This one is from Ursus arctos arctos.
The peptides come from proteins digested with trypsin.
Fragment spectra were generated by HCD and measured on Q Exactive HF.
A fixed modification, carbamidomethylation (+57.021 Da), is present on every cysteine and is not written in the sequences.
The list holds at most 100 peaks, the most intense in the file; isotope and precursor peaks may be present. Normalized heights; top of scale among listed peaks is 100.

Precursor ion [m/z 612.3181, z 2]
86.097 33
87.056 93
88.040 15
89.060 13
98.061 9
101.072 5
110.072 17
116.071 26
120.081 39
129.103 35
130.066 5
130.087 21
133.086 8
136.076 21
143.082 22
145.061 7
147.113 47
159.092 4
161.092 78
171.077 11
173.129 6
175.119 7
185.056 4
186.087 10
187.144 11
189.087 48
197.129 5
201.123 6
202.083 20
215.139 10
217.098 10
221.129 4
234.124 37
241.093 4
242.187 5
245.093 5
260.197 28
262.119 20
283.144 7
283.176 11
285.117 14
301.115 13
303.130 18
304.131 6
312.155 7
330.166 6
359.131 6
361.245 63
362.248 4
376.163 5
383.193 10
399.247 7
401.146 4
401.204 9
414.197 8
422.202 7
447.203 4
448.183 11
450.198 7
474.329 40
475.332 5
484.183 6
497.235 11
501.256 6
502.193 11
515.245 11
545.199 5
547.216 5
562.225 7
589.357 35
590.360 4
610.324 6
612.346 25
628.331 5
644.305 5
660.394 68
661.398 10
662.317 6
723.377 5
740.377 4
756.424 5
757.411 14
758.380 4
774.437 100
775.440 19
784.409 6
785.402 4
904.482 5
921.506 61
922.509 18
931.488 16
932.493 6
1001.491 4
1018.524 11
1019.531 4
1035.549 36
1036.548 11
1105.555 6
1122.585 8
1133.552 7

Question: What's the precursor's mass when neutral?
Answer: Neutral mass: 1222.622 Da; formula: (m/z − 1.00728) × 2.

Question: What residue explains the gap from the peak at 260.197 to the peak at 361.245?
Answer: It works out to 101.048, which fits threonine (T) (residue mass 101.048).

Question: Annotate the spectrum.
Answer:
774.437 y7
87.056 imm. N
161.092 a2
660.394 y6
361.245 y3
921.506 y8
189.087 b2
147.113 y1
474.329 y4
120.081 imm. F
234.124 NF-CO internal
1035.549 y9
129.103 y1-H2O
589.357 y5
86.097 imm. L/I
260.197 y2
130.087 y1-NH3
202.083 SN internal
262.119 NF internal
775.440 y7 isotope
922.509 y8 isotope
303.130 b3
88.040 imm. D
757.411 y7-NH3
285.117 b3-H2O
301.115 NAD internal
171.077 b2-H2O
187.144 IT-CO internal
1018.524 y9-NH3
1036.548 y9 isotope
448.183 FNAD internal
215.139 IT internal
186.087 NA internal
661.398 y6 isotope
401.204 ADIT internal
1122.585 y10
414.197 NADI internal
312.155 DIT-H2O internal
450.198 b4
422.202 a4
1105.555 y10-NH3
304.131 b3 isotope
330.166 DIT internal
197.129 IT-H2O internal
756.424 y7-H2O
904.482 y8-NH3
376.163 NFN internal
242.187 y2-H2O
547.216 b5-NH3
475.332 y4 isotope
590.360 y5 isotope
362.248 y3 isotope
1019.531 y9-NH3 isotope
447.203 NFNA internal

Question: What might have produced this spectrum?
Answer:
1) TSNFNADITLK, 99%

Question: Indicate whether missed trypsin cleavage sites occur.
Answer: None present.

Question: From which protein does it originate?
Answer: Complement component C9 (C9, A0A384C7Q7, Ursus maritimus), residues 232 to 242.

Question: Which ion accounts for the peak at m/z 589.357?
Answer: At m/z 589.357 the ion is y5, which denotes the last 5 residues (DITLK), charge 1+.

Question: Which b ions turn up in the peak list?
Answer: b2, b3 and b4.